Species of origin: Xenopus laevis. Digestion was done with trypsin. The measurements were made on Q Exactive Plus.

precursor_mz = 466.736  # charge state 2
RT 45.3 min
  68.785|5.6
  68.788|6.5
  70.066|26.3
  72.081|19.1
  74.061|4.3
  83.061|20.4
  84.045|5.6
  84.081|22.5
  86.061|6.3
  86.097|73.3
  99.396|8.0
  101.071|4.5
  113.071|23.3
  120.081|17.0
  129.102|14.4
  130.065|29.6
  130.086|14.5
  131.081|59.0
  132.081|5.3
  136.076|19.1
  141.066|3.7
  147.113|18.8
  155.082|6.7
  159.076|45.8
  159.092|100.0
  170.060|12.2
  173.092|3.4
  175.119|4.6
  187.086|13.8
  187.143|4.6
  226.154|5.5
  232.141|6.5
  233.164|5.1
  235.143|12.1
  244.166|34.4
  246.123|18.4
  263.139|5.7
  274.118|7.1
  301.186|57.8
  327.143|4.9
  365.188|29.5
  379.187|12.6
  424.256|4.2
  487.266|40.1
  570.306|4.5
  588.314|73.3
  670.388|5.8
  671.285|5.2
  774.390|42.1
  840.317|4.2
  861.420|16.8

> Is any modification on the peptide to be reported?
No modifications to list.

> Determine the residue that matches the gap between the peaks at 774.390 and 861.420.
Gap of 87.030 observed, consistent with residue mass 87.032 for serine (S).

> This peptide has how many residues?
The peptide is 8 residues long.

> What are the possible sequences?
ASWTWGPK
Certainty: very high

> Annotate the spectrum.
immonium P	70.07
immonium T	74.06
immonium K-NH3	84.08
y1-H2O	129.10
y1-NH3	130.09
a2	131.08
b2-H2O	141.07
y1	147.11
GP internal	155.08
b2	159.08
immonium W	159.09
y2-H2O	226.15
y2	244.17
SW-CO internal	246.12
SW internal	274.12
y3	301.19
b3-H2O	327.14
y6-NH3²⁺	379.19
y4	487.27
y5-H2O	570.31
y5	588.31
y6	774.39
y7	861.42